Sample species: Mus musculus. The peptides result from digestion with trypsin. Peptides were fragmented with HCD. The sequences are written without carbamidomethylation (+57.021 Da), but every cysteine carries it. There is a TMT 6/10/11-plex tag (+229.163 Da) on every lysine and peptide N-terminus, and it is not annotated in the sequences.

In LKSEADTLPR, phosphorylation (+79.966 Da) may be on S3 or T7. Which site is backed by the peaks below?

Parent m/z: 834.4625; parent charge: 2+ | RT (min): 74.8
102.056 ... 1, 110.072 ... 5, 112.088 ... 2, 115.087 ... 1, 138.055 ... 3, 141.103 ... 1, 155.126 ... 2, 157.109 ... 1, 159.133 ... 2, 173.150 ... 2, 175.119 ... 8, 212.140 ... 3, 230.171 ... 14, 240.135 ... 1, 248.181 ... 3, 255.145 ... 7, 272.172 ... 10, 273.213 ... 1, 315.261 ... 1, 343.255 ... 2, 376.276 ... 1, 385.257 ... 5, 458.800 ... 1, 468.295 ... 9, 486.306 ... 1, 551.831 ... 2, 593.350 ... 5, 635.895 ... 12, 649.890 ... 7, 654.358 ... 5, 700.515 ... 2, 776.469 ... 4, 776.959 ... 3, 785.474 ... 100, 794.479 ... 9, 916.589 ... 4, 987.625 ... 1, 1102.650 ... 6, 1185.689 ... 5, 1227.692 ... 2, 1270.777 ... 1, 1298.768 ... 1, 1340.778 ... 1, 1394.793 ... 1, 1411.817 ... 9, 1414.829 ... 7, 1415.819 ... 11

The ion evidence from b6^2 at 551.831, b4 at 916.589 and b6 at 1102.650 matches a modified T7 and not a modification on S3. The modification lies on T7, hence LKSEADT[Phospho]LPR.

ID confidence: 99%
Peak annotations: y1 175.12 | y2 272.17 | y3 385.26 | b1 343.26 | b2 700.52 | b4 916.59 | b5 987.63 | b6 1102.65 | b6^2 551.83 | y1-H2O 157.11 | y2-NH3 255.15 | y4-H3PO4 468.30 | y6-H3PO4 654.36 | y9-H3PO4 1227.69 | b7-H3PO4 1185.69 | b7-H3PO4^2 593.35 | b8-H3PO4 1298.77 | b8-H3PO4^2 649.89 | a1 315.26 | prec-H3PO4^2 785.47 | imm E 102.06 | imm R-NH3 112.09 | tag ion 230.17